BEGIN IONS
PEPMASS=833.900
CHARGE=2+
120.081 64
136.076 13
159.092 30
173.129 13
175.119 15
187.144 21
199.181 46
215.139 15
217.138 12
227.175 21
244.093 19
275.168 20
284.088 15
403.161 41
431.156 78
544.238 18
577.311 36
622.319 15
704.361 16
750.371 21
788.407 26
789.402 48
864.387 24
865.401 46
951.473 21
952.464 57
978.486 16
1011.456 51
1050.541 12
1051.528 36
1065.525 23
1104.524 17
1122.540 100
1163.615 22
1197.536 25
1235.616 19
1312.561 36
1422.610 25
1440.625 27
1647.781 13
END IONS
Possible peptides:
#1 LIQDWFC[Carbamidomethyl]NSD[Carbamidomethyl]IAK 50%
#2 LIQDWFC[Carbamidomethyl]NSDIAK[Carbamidomethyl] 5%
Annotation, assuming the first:
- y(6), 704.36
- y(7), 864.39
- y(8), 1011.46
- y(9), 1197.54
- y(10), 1312.56
- y(11), 1440.63
- b(2), 227.18
- y(11)-H2O, 1422.61
- a(2), 199.18
- imm. F, 120.08
- imm. W, 159.09

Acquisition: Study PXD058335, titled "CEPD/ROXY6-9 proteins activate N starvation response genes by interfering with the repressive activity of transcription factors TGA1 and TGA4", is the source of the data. organism=Arabidopsis thaliana. Conditions of this sample: strain: Col-0; material: root; treatment: biotin 150 µM, 1 h; extract: streptavidin pull-down of biotinylated proteins. Cleaved with trypsin. Note that the instrument was Q Exactive HF. Where isotope peaks gave a fragment's charge, it was converted to its singly charged m/z.